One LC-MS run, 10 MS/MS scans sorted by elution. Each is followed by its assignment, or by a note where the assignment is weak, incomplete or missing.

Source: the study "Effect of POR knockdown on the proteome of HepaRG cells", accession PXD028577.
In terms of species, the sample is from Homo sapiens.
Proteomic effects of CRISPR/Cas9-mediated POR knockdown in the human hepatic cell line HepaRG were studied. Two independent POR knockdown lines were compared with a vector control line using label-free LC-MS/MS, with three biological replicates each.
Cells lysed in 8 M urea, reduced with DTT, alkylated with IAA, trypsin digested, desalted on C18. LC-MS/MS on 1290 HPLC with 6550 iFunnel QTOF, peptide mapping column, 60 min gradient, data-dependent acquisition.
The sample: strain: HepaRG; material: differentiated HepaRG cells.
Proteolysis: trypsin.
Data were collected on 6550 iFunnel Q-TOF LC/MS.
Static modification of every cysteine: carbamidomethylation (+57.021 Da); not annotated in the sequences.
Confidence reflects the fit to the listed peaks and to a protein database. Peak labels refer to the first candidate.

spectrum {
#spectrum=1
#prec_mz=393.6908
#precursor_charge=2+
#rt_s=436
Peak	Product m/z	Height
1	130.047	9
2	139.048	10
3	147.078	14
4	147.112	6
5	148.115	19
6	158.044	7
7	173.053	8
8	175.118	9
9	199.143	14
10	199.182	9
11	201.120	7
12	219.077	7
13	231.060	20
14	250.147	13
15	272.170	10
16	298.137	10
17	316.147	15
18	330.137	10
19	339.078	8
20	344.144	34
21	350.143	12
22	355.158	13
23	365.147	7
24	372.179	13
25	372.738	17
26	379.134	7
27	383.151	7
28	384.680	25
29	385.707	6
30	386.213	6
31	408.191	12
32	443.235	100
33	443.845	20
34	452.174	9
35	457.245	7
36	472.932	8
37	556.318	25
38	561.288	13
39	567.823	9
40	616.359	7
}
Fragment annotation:
ion	m/z
y1	175.118
y2	272.170
y3	386.213
y4	443.235
y5	556.318
b2	231.060
b3	344.144
b4-H2O	383.151
a3	316.147
parent-H2O^2	384.680
Call: N[+0.9840]DLGNPR
Confidence: 0.98
Other candidates: none
Matched intensity: 45%

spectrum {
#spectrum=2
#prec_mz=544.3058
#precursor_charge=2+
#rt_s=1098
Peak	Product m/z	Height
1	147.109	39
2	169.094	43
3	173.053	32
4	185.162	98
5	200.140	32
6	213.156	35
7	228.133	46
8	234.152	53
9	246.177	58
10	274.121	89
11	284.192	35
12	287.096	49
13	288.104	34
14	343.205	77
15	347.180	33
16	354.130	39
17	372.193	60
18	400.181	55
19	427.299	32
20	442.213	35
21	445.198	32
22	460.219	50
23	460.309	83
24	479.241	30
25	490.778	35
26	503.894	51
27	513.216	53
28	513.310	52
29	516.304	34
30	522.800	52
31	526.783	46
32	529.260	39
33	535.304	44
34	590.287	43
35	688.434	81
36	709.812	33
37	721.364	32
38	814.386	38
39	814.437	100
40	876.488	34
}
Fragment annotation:
ion	m/z
y1	147.109
y2	246.177
y4	460.309
y6	688.434
b2	173.053
b3	287.096
b4	400.181
parent-H2O^2	535.304
Call: GDNLGK[+43.0058]TIVK
Confidence: 0.90
Other candidates: none
Matched intensity: 23%

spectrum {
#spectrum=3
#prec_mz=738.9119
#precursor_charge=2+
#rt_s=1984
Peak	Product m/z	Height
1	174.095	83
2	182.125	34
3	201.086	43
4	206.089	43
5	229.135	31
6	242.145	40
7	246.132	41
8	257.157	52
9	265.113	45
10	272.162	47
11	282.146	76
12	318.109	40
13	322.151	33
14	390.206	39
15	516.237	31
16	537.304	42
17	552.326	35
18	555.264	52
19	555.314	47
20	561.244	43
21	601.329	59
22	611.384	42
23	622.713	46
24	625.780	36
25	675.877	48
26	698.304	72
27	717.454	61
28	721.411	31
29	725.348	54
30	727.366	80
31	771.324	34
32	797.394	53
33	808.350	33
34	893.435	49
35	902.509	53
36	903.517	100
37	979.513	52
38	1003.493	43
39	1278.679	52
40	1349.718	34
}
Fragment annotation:
ion	m/z
y3	390.206
y8	979.513
b3	257.157
b6	611.384
b2-H2O	182.125
Call: KAGQLLSELFTNR
Confidence: 0.20
Other candidates: KAGQLISELFTNR (confidence 0.20)
The sequence fits with Ile and with Leu.

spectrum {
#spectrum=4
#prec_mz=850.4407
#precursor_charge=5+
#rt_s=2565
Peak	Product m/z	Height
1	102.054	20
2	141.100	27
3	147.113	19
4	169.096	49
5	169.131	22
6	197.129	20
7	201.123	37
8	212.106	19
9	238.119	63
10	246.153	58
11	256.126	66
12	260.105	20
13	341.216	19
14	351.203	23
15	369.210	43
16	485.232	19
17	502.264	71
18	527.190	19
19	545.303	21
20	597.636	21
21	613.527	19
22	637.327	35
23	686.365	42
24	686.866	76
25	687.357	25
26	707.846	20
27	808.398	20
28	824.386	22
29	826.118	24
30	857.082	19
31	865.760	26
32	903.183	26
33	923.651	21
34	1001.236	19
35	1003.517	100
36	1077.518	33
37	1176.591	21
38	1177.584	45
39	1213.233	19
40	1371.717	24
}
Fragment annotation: -
Call: no confident match

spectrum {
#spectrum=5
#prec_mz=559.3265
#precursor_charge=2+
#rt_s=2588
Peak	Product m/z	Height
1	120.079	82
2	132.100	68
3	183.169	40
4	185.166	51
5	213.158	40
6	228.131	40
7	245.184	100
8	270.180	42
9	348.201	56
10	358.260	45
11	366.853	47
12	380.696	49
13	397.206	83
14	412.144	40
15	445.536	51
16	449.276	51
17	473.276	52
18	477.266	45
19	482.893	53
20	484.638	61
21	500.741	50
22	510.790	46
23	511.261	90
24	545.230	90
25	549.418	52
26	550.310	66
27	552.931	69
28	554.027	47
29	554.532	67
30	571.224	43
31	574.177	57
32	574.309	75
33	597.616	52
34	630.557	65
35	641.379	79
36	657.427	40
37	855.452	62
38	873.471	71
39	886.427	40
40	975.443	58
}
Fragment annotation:
ion	m/z
y1	132.100
y2	245.184
y6	641.379
b2	213.158
b4	477.266
b8	873.471
b8-H2O	855.452
a2	185.166
int PGEL	397.206
Call: IVTYPGELLL
Confidence: 0.65
Other candidates: none

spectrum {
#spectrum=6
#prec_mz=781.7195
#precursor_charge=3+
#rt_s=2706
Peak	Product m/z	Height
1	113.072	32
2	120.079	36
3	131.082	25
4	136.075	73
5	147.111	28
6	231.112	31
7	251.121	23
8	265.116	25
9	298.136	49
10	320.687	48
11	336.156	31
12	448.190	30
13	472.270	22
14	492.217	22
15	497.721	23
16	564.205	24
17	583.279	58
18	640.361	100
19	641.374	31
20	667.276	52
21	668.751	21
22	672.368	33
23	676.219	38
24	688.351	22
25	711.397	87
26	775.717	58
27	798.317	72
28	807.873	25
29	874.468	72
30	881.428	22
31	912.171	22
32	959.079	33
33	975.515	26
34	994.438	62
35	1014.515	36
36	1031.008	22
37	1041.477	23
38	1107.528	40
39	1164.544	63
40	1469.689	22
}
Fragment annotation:
ion	m/z
y1	147.111
y4	472.270
y6	640.361
y6^2	320.687
y7	711.397
y8	874.468
y9	975.515
b6	667.276
b7	798.317
b8^2	448.190
b9	994.438
b9^2	497.721
b10	1107.528
b11	1164.544
b14	1469.689
y10-H2O	1014.515
b15-H2O^2	807.873
b20-H2O^2	1041.477
a3	298.136
parent-H2O^3	775.717
int TY	265.116
imm. F	120.079
imm. Y	136.075
Call: LN[-17.0265]DGHFMPVLGFGTYAPAEVPK
Confidence: 0.65
Other candidates: none

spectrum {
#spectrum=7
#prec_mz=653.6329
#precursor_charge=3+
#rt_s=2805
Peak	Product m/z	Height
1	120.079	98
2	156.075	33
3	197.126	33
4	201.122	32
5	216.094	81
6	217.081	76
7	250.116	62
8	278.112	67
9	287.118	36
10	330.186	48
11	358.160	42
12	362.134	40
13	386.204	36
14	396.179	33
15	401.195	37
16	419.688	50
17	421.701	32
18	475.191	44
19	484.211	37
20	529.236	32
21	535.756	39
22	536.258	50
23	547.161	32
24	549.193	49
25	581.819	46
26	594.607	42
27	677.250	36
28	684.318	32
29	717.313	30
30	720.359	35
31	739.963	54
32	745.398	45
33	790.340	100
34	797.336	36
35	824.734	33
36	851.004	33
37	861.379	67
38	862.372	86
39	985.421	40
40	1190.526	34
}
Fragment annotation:
ion	m/z
y1	156.075
y2	287.118
y4	549.193
y5	677.250
y6	790.340
y7	861.379
y10	1190.526
b2	278.112
b8	985.421
a2	250.116
Call: NYISQYSEIAIQMMMH
Confidence: 0.99
Other candidates: none
Matched intensity: 28%

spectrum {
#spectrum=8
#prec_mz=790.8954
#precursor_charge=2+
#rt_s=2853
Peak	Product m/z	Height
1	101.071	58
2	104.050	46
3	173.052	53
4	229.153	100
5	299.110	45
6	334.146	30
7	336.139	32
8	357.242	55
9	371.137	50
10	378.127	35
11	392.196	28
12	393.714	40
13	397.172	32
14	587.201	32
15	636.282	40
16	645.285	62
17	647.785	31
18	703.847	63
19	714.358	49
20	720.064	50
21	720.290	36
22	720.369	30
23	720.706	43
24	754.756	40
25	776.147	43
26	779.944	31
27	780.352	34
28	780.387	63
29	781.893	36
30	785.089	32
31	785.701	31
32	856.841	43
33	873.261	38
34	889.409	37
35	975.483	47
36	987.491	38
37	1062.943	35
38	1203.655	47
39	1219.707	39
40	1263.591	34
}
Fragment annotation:
ion	m/z
y2	229.153
y11	1203.655
b3	378.127
b6	645.285
b8	889.409
parent-H2O^2	781.893
Call: FDDPGLMLMGFKPL
Confidence: 0.65
Other candidates: none

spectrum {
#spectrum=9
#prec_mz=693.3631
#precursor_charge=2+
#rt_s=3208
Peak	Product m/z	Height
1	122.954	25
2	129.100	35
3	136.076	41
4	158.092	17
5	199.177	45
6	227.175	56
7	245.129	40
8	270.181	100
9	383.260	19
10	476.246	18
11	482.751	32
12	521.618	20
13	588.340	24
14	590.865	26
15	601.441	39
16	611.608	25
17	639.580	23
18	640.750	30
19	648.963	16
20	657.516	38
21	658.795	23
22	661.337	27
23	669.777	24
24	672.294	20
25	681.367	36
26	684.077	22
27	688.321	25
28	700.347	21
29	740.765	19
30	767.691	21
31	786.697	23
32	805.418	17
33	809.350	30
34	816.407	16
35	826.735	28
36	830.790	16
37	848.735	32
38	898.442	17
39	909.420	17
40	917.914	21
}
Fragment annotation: -
Call: unknown

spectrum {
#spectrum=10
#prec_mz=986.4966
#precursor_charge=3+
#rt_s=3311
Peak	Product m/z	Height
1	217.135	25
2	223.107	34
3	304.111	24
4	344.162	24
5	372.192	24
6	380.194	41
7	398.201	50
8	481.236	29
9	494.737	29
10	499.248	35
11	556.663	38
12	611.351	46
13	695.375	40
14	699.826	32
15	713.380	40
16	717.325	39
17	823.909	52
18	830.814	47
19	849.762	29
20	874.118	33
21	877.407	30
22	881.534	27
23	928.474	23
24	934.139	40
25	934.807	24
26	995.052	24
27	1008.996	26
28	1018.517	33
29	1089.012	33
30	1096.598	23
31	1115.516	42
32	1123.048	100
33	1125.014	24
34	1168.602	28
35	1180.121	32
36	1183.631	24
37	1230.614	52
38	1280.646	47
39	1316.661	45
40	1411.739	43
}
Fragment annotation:
ion	m/z
y5	611.351
y10	1096.598
y11	1183.631
y13	1411.739
y22^2	1123.048
y25^2	1280.646
b5	398.201
b6	499.248
b8	713.380
b5-H2O	380.194
b6-H2O	481.236
b8-H2O	695.375
int ESS	304.111
Call: TGPAATTLPDGAAAESLVESSEVAVIGFFK and a sodium ion in place of a proton (+21.982 Da), position not fixed by the fragments
Confidence: 0.40
Other candidates: none